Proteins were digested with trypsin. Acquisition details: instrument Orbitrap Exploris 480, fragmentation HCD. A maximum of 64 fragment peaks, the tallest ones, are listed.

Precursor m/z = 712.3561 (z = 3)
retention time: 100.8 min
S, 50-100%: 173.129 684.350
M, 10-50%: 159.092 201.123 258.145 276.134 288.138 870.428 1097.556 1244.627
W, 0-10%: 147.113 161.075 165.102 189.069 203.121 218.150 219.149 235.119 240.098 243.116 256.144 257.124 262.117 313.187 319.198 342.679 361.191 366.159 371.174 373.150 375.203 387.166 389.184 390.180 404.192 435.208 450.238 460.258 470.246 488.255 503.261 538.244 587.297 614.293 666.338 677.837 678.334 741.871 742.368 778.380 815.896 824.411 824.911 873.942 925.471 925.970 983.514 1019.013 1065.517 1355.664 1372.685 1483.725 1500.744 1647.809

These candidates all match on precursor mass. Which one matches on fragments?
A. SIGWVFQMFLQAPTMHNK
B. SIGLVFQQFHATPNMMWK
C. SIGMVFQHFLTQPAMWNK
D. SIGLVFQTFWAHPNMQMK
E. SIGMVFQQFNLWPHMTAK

Candidate E: SIGMVFQQFNLWPHMTAK.

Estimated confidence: very strong, 99%
Fragment matches: 147.113 [y1], 159.092 [imm. W], 161.075 [internal GM-CO], 173.129 [a2], 189.069 [internal GM], 201.123 [b2], 218.150 [y2], 235.119 [internal PH], 257.124 [internal QQ], 258.145 [b3], 262.117 [internal FN], 276.134 [internal FQ], 288.138 [internal GMV], 319.198 [y3], 342.679 [y6(2+)], 361.191 [a4], 366.159 [internal PHM], 371.174 [b4-H2O], 375.203 [internal VFQ], 389.184 [b4], 390.180 [internal QFN], 404.192 [internal FQQ], 435.208 [internal GMVF], 450.238 [y4], 460.258 [a5], 470.246 [b5-H2O], 488.255 [b5], 503.261 [internal VFQQ], 538.244 [internal PHMTA], 587.297 [y5], 666.338 [y6-H2O], 677.837 [y11-H2O(2+)], 678.334 [y11-NH3(2+)], 684.350 [y6], 741.871 [y12-H2O(2+)], 742.368 [y12-NH3(2+)], 815.896 [y13-NH3(2+)], 824.411 [y13(2+)], 824.911 [y13(2+) isotope], 870.428 [y7], 873.942 [y14(2+)], 983.514 [y8], 1097.556 [y9], 1244.627 [y10], 1355.664 [y11-NH3], 1372.685 [y11], 1483.725 [y12-NH3], 1500.744 [y12], 1647.809 [y13]